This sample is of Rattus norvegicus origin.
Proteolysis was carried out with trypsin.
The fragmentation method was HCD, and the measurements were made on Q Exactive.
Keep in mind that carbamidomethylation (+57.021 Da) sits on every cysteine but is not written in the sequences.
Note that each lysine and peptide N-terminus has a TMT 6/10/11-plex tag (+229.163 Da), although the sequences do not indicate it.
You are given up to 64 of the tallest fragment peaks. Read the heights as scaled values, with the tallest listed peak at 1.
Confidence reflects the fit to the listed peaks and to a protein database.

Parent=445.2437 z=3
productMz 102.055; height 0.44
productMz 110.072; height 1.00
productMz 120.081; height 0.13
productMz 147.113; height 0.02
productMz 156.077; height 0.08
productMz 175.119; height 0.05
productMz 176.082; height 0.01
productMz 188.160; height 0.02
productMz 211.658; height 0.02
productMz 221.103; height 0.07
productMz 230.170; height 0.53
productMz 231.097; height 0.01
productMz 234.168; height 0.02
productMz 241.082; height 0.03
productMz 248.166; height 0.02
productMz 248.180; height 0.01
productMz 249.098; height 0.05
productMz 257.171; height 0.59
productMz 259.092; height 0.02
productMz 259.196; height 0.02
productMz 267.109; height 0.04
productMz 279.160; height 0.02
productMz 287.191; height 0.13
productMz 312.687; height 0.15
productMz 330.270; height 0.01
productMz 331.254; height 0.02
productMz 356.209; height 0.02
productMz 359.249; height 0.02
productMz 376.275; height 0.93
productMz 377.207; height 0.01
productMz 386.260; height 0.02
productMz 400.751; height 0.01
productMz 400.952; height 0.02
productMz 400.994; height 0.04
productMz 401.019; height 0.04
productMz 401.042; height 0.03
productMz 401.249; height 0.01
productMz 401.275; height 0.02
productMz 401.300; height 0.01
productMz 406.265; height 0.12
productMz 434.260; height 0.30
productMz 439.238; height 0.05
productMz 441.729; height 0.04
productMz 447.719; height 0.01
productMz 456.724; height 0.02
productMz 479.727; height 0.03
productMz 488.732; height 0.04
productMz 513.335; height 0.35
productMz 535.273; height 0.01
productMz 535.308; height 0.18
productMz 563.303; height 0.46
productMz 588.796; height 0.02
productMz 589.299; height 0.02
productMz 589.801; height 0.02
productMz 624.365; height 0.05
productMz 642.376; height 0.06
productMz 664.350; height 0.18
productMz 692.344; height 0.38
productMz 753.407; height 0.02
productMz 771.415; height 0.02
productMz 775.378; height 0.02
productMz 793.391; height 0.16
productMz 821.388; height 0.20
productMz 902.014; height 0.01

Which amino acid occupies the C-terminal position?
It is lysine (K).

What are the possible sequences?
1) GFEEEHK (confidence 99%)

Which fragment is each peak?
102.055 = imm. E; 110.072 = imm. H; 120.081 = imm. F; 230.170 = whole tag; 231.097 = internal-EE-CO; 241.082 = internal-EE-H2O; 249.098 = internal-EH-H2O; 257.171 = y2²⁺; 259.092 = internal-EE; 259.196 = a1; 267.109 = internal-EH; 287.191 = b1; 312.687 = y3-H2O²⁺; 359.249 = y1-NH3; 376.275 = y1; 377.207 = y4-H2O²⁺; 406.265 = a2; 434.260 = b2; 439.238 = prec-H2O³⁺; 441.729 = y5-H2O²⁺; 479.727 = b6²⁺; 513.335 = y2; 535.308 = a3; 563.303 = b3; 624.365 = y3-H2O; 642.376 = y3; 664.350 = a4; 692.344 = b4; 753.407 = y4-H2O; 771.415 = y4; 793.391 = a5; 821.388 = b5